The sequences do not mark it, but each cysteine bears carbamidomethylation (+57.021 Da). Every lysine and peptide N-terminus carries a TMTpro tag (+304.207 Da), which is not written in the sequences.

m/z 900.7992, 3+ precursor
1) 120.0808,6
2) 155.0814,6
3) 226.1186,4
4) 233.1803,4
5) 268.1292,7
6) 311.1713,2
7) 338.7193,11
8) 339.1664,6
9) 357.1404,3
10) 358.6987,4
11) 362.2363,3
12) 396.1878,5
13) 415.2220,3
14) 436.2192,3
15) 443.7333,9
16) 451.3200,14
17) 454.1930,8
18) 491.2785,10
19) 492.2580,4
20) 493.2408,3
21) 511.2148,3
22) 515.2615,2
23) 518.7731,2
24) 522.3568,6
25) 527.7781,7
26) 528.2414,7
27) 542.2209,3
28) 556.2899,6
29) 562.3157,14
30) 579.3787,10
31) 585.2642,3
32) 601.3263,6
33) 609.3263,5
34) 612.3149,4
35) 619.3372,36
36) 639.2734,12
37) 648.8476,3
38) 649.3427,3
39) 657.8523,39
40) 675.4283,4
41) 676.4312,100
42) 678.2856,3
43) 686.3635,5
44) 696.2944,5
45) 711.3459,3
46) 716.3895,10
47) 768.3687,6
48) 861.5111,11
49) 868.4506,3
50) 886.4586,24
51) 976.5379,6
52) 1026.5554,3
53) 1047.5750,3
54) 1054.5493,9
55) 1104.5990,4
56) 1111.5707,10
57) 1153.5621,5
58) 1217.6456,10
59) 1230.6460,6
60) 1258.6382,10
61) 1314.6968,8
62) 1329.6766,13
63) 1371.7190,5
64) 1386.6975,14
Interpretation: GEAGPP[+15.9949]GPAGFAGPP[+15.9949]GADGQPGAK
ID confidence: fair
Alternatives: none
Observed mass: 2699.376 Da
Peak assignments: [(120.0808, "imm(F)"), (155.0814, "internal-GP"), (226.1186, "internal-QP"), (268.1292, "internal-GPP[+15.9949]"), (338.7193, "y(4)++"), (339.1664, "internal-AGPP[+15.9949]"), (357.1404, "internal-P[+15.9949]GAD"), (362.2363, "b(1)"), (396.1878, "internal-P[+15.9949]GPAG"), (436.2192, "internal-PP[+15.9949]GPA"), (451.3200, "y(1)"), (454.1930, "internal-PP[+15.9949]GAD"), (491.2785, "b(2)"), (493.2408, "internal-PP[+15.9949]GPAG"), (511.2148, "internal-PP[+15.9949]GADG"), (522.3568, "y(2)"), (542.2209, "internal-P[+15.9949]GADGQ"), (562.3157, "b(3)"), (579.3787, "y(3)"), (601.3263, "b(4)-H2O"), (609.3263, "y(10)++"), (619.3372, "b(4)"), (648.8476, "y(11)-H2O++"), (649.3427, "y(11)-NH3++"), (657.8523, "y(11)++"), (676.4312, "y(4)"), (686.3635, "y(12)++"), (716.3895, "b(5)"), (861.5111, "y(6)"), (868.4506, "b(7)-H2O"), (886.4586, "b(7)"), (976.5379, "y(7)"), (1026.5554, "a(9)"), (1047.5750, "y(8)"), (1054.5493, "b(9)"), (1104.5990, "y(9)"), (1111.5707, "b(10)"), (1217.6456, "y(10)"), (1230.6460, "a(11)"), (1258.6382, "b(11)"), (1314.6968, "y(11)"), (1329.6766, "b(12)"), (1371.7190, "y(12)"), (1386.6975, "b(13)")]

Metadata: In terms of species, the sample is from Mus musculus. The sample: extract: streptavidin-enriched biotinylated proteins; fraction: fraction 5. The peptides come from proteins digested with trypsin. Peptides were fragmented with HCD.